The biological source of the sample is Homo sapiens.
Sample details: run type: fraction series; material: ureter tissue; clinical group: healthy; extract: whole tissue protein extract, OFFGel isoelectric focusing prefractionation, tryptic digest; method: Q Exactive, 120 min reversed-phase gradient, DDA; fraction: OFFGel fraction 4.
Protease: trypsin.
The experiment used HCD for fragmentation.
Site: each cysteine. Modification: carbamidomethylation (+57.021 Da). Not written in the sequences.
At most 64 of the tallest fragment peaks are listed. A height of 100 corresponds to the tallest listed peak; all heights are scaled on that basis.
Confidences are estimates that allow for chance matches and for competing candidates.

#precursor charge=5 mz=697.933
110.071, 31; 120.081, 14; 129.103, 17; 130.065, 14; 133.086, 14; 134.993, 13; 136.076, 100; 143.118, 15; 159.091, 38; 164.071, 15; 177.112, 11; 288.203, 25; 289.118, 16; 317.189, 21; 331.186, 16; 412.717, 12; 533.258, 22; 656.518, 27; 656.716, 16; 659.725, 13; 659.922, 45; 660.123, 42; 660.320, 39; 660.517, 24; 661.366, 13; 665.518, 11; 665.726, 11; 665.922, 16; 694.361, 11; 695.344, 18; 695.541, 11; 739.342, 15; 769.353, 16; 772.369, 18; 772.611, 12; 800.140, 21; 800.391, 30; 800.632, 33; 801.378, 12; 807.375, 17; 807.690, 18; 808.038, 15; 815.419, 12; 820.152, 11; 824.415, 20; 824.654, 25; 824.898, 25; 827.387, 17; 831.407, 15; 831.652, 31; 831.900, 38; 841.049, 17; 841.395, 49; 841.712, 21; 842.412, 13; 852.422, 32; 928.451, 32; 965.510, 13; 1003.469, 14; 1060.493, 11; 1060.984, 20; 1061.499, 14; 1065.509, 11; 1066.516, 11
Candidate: [Acetyl]-YPIEHGIITNWDDMEKIWHHSFYNELR, probability 90%
Molecular formula: C161H225N41O45S
Intensity explained: 31%
Cleavages seen: 10 of 26
Neutral mass: 3484.629 Da
Explained peaks:
110.071, 31 "imm. H"; 120.081, 14 "imm. F"; 129.103, 17 "unassigned"; 130.065, 14 "unassigned"; 133.086, 14 "unassigned"; 134.993, 13 "unassigned"; 136.076, 100 "imm. Y"; 143.118, 15 "unassigned"; 159.091, 38 "imm. W"; 164.071, 15 "unassigned"; 177.112, 11 "unassigned"; 288.203, 25 "y2"; 289.118, 16 "unassigned"; 317.189, 21 "unassigned"; 331.186, 16 "unassigned"; 412.717, 12 "unassigned"; 533.258, 22 "y8²⁺"; 656.518, 27 "unassigned"; 656.716, 16 "unassigned"; 659.725, 13 "unassigned"; 659.922, 45 "unassigned"; 660.123, 42 "unassigned"; 660.320, 39 "unassigned"; 660.517, 24 "unassigned"; 661.366, 13 "unassigned"; 665.518, 11 "unassigned"; 665.726, 11 "unassigned"; 665.922, 16 "unassigned"; 694.361, 11 "unassigned"; 695.344, 18 "unassigned"; 695.541, 11 "unassigned"; 739.342, 15 "b6"; 769.353, 16 "y17³⁺"; 772.369, 18 "unassigned"; 772.611, 12 "unassigned"; 800.140, 21 "unassigned"; 800.391, 30 "unassigned"; 800.632, 33 "unassigned"; 801.378, 12 "unassigned"; 807.375, 17 "y18³⁺"; 807.690, 18 "unassigned"; 808.038, 15 "unassigned"; 815.419, 12 "y12²⁺"; 820.152, 11 "unassigned"; 824.415, 20 "unassigned"; 824.654, 25 "unassigned"; 824.898, 25 "unassigned"; 827.387, 17 "unassigned"; 831.407, 15 "unassigned"; 831.652, 31 "unassigned"; 831.900, 38 "unassigned"; 841.049, 17 "y19³⁺"; 841.395, 49 "unassigned"; 841.712, 21 "unassigned"; 842.412, 13 "unassigned"; 852.422, 32 "b7"; 928.451, 32 "y7"; 965.510, 13 "b8"; 1003.469, 14 "unassigned"; 1060.493, 11 "y16²⁺"; 1060.984, 20 "unassigned"; 1061.499, 14 "unassigned"; 1065.509, 11 "y8"; 1066.516, 11 "y8 isotope"